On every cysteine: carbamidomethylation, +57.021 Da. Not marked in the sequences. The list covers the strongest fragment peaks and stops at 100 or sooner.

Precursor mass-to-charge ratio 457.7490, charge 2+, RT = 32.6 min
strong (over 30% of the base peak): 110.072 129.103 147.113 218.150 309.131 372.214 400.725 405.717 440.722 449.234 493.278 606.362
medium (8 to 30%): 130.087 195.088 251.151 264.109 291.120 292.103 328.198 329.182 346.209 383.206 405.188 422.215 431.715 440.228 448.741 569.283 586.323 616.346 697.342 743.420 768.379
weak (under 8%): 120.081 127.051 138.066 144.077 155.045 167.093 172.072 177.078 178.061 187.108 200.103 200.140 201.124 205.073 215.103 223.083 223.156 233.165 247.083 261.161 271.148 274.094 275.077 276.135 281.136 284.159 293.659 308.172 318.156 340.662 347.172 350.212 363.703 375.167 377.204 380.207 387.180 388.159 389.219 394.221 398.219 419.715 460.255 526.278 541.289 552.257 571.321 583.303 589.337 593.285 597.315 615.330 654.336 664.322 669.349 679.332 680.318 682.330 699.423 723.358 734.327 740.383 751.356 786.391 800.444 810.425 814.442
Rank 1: NGHLFQAK
Certainty: confident, 99%
PTMs: none | Mass error: +7.0 ppm | Backbone bonds with an ion: 7 of 7 | From protein: Protein kinase C zeta type (PRKCZ, Q05513) | Protein positions: 129-136 | Species: Homo sapiens | Observed mass: 913.483 Da
Peak annotations: 110.072 imm(H), 120.081 imm(F), 129.103 y_1-H2O, 130.087 y_1-NH3, 144.077 a_2, 147.113 y_1, 155.045 b_2-NH3, 167.093 internal GH-CO, 172.072 b_2, 195.088 internal GH, 200.103 internal QA, 200.140 y_2-H2O, 201.124 y_2-NH3, 218.150 y_2, 223.156 internal HL-CO, 233.165 internal LF-CO, 251.151 internal HL, 261.161 internal LF, 276.135 internal FQ, 281.136 a_3, 291.120 b_3-H2O, 292.103 b_3-NH3, 308.172 internal GHL, 309.131 b_3, 328.198 y_3-H2O, 329.182 y_3-NH3, 340.662 b_6-NH3^2+, 346.209 y_3, 347.172 internal FQA, 363.703 y_6-NH3^2+, 372.214 y_6^2+, 389.219 internal LFQ, 394.221 a_4, 398.219 internal HLF, 400.725 y_7^2+, 405.188 b_4-NH3, 422.215 b_4, 448.741 precursor-H2O^2+, 449.234 precursor-NH3^2+, 460.255 internal LFQA, 493.278 y_4, 526.278 internal HLFQ, 541.289 a_5, 552.257 b_5-NH3, 569.283 b_5, 589.337 y_5-NH3, 606.362 y_5, 669.349 a_6, 679.332 b_6-H2O, 680.318 b_6-NH3, 697.342 b_6, 740.383 a_7, 743.420 y_6, 751.356 b_7-NH3, 768.379 b_7, 800.444 y_7

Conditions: The sample derives from Homo sapiens. Fragmentation used: HCD.